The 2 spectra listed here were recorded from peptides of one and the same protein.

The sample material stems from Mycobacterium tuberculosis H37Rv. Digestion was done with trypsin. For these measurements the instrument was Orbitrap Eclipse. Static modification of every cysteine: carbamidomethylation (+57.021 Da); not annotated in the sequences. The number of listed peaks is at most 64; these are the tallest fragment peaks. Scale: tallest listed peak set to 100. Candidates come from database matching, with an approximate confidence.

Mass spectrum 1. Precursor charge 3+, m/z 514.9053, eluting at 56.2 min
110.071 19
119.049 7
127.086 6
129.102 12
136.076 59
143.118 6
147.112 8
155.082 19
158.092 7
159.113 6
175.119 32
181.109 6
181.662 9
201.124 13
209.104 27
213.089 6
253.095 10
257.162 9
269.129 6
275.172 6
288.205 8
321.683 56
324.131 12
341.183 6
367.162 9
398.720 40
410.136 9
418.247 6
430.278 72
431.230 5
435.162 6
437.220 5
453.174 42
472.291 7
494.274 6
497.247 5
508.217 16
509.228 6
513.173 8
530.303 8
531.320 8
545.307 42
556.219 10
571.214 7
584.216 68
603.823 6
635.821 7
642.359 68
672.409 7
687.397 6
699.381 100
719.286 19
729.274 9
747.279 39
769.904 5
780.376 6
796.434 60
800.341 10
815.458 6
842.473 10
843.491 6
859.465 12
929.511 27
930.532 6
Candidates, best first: {"AHDEMYPGPDGVVR": "very strong"}
Fragment ions: immonium H at 110.071 | internal-PG-CO at 127.086 | immonium Y at 136.076 | internal-PG at 155.082 | y(1)-NH3 at 158.092 | y(1) at 175.119 | a(2) at 181.109 | b(2) at 209.104 | internal-PD at 213.089 | internal-HD at 253.095 | y(2)-NH3 at 257.162 | y(6)²⁺ at 321.683 | b(3) at 324.131 | internal-PGPD at 367.162 | y(8)²⁺ at 398.720 | y(4) at 430.278 | b(4)-H2O at 435.162 | b(4) at 453.174 | prec-NH3³⁺ at 509.228 | y(5) at 545.307 | a(5) at 556.219 | b(5) at 584.216 | y(6) at 642.359 | y(7) at 699.381 | a(6) at 719.286 | b(6)-H2O at 729.274 | b(6) at 747.279 | y(8) at 796.434

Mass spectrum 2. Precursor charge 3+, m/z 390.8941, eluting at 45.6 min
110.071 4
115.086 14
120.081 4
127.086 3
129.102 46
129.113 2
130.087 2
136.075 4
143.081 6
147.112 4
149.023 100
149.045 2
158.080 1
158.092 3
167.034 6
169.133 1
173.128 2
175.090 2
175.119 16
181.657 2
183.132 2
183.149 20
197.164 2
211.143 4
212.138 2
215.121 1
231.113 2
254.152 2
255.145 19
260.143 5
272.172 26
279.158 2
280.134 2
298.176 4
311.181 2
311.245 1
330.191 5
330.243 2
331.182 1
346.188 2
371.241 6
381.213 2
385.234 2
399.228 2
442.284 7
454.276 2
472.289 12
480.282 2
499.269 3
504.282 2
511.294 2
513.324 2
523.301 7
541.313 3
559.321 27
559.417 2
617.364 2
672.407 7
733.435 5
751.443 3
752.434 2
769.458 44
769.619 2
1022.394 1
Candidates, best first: {"AAMKPISTVPR": "very strong"}
Fragment ions: a(2) at 115.086 | immonium R at 129.113 | b(2) at 143.081 | y(1)-NH3 at 158.092 | y(1) at 175.119 | internal-PI-CO at 183.149 | internal-PI at 211.143 | y(2)-NH3 at 255.145 | internal-MK at 260.143 | y(2) at 272.172 | internal-PIS at 298.176 | internal-AMK at 331.182 | y(3) at 371.241 | y(7)²⁺ at 385.234 | internal-PIST at 399.228 | y(4)-H2O at 454.276 | y(4) at 472.289 | b(5) at 499.269 | y(5)-H2O at 541.313 | y(5) at 559.321 | y(6) at 672.407 | y(7)-H2O at 751.443 | y(7)-NH3 at 752.434 | y(7) at 769.458

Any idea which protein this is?
Chorismate synthase (aroC, P9WPY1).

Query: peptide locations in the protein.
AHDEMYPGPDGVVR (277-290), AAMKPISTVPR (312-322).

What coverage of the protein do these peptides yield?
25/401 residues (6%).